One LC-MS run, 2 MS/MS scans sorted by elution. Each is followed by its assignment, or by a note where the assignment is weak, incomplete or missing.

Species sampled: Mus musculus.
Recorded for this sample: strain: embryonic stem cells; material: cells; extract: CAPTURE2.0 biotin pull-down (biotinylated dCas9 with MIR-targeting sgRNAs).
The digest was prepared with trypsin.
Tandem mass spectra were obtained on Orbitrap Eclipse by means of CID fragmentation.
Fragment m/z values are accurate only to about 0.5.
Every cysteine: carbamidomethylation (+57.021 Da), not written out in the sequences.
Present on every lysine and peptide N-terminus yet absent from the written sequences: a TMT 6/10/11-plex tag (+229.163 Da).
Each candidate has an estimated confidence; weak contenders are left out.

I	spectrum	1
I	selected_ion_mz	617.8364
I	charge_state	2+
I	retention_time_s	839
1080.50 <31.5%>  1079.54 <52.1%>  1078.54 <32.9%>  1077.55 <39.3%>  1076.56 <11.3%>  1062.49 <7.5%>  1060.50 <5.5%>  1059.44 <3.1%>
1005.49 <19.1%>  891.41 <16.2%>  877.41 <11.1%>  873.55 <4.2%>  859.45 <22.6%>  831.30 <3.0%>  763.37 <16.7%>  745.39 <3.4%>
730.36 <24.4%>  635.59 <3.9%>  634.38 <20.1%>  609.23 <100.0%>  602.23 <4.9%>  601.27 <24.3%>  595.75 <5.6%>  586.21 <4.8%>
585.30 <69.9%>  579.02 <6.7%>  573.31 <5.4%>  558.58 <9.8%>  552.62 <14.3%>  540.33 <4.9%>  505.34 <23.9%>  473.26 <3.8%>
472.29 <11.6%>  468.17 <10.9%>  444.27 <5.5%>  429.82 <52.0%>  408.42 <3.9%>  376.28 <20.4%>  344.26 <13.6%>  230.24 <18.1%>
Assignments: 634.38 (y5+); 763.37 (y6+); 472.29 (b2+); 601.27 (b3+); 1060.50 (b7+); 344.26 (y3-NH3+); 745.39 (y6-H2O+); 444.27 (a2+); 573.31 (a3+); 609.23 (prec-H2O++); 473.26 (b2+ iso1); 602.23 (b3+ iso1)
Sequence: LEECLSVR
Chance of being right: 45%
Also possible: other (confidence 55%)

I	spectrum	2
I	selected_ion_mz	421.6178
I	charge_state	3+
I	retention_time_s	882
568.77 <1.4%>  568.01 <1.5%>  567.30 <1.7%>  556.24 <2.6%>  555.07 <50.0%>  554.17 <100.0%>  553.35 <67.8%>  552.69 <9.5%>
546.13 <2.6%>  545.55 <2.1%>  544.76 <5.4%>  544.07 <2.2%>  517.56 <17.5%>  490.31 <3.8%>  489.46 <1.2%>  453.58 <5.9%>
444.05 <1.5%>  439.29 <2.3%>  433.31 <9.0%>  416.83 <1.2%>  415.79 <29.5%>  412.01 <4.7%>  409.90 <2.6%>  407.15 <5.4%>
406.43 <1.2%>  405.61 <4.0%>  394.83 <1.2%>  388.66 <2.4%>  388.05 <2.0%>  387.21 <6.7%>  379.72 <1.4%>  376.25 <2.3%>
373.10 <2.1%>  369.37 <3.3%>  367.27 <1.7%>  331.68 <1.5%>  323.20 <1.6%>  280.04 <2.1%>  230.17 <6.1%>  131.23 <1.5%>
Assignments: nothing assigned
Sequence: no peptide assigned